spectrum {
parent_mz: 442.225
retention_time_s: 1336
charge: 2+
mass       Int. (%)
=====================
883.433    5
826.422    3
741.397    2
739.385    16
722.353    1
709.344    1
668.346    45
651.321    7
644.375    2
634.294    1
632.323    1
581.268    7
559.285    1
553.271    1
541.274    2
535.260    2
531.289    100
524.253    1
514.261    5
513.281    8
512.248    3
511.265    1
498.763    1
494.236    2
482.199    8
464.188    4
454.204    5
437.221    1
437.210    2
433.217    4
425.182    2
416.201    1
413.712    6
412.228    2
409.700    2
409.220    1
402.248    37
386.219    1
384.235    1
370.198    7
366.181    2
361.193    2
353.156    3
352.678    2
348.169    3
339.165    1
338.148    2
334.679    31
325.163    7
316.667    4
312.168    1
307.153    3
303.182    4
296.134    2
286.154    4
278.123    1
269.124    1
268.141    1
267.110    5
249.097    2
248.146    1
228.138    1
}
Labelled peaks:
m/z 303.182: y2 +QR
m/z 402.248: y3 +V
m/z 531.289: y4 +E
m/z 668.346: y5 +H
m/z 334.679: y5++
m/z 739.385: y6 +A
m/z 370.198: y6++
m/z 826.422: y7 +S
m/z 413.712: y7++
m/z 353.156: b4
m/z 482.199: b5 +E
m/z 581.268: b6 +V
m/z 286.154: y2-NH3
m/z 384.235: y3-H2O
m/z 513.281: y4-H2O
m/z 514.261: y4-NH3
m/z 651.321: y5-NH3
m/z 722.353: y6-NH3
m/z 361.193: y6-H2O++
m/z 464.188: b5-H2O
m/z 325.163: a4
m/z 454.204: a5
m/z 553.271: a6
m/z 433.217: precursor-H2O++
m/z 883.433: precursor
m/z 249.097: internal HE-H2O
m/z 267.110: internal HE
m/z 278.123: internal SAH-H2O
m/z 296.134: internal SAH
m/z 338.148: internal AHE
m/z 425.182: internal SAHE
m/z 494.236: internal HEVQ
Likeliest peptide: GSAHEVQR
ID confidence: firm, 99%
Mods: none
Formula: C35H58N14O13
Bond coverage: 6 of 7
Species: Homo sapiens

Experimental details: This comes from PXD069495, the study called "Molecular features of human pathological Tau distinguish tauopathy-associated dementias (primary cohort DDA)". The sample material stems from Homo sapiens. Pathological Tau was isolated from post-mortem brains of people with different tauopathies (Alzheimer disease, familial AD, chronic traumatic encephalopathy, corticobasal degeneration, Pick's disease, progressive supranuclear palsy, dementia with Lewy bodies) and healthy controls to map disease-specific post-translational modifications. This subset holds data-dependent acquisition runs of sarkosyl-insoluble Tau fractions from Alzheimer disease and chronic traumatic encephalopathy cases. Recorded for this sample: material: cerebral cortex; clinical group: Alzheimer disease; extract: sarkosyl-insoluble fraction. The protein sample was treated with trypsin for digestion. The mass spectrometer used for acquisition was timsTOF Pro.